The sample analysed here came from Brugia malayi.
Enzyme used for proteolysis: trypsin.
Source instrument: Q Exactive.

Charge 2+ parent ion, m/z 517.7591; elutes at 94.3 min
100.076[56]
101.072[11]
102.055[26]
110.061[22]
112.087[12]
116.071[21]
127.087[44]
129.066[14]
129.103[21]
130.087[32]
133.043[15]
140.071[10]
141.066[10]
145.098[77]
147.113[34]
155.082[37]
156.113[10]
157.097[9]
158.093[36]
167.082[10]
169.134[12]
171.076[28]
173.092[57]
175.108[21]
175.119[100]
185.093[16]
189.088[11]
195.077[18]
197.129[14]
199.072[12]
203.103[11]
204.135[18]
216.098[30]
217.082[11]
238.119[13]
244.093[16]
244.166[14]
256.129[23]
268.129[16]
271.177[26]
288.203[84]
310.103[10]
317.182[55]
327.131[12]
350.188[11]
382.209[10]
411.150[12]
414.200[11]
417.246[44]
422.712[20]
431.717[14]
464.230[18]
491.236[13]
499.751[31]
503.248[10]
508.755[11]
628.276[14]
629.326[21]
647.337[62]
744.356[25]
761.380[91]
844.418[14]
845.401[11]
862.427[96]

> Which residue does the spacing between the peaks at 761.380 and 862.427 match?
The distance between the peaks is 101.047, which fits the residue mass of threonine (T), 101.048.

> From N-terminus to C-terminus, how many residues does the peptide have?
Its length is 9 residues.

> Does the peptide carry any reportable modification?
Nope.

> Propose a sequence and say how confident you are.
- ATTNETELR (confidence 99%)

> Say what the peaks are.
175.119 y1; 288.203 y2; 417.246 y3; 647.337 y5; 761.380 y6; 862.427 y7; 431.717 y7++; 173.092 b2; 158.093 y1-NH3; 271.177 y2-NH3; 629.326 y5-H2O; 744.356 y6-NH3; 844.418 y7-H2O; 845.401 y7-NH3; 422.712 y7-H2O++; 155.082 b2-H2O; 256.129 b3-H2O; 145.098 a2; 508.755 parent-H2O++; 175.108 int TT-CO; 185.093 int TT-H2O; 203.103 int TT; 216.098 int TN; 244.093 int NE; 102.055 Imm-E; 112.087 Imm-R-NH3

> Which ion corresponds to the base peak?
The identity of the m/z 175.119 peak is y1: the last residue (R), charge 1+.

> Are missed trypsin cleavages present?
There are none.

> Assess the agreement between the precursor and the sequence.
The theoretical m/z is 517.7593, which gives an error of -0.3 ppm.

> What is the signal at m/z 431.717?
Assignment for m/z 431.717: y7++, i.e. the last 7 residues (TNETELR), charge 2+.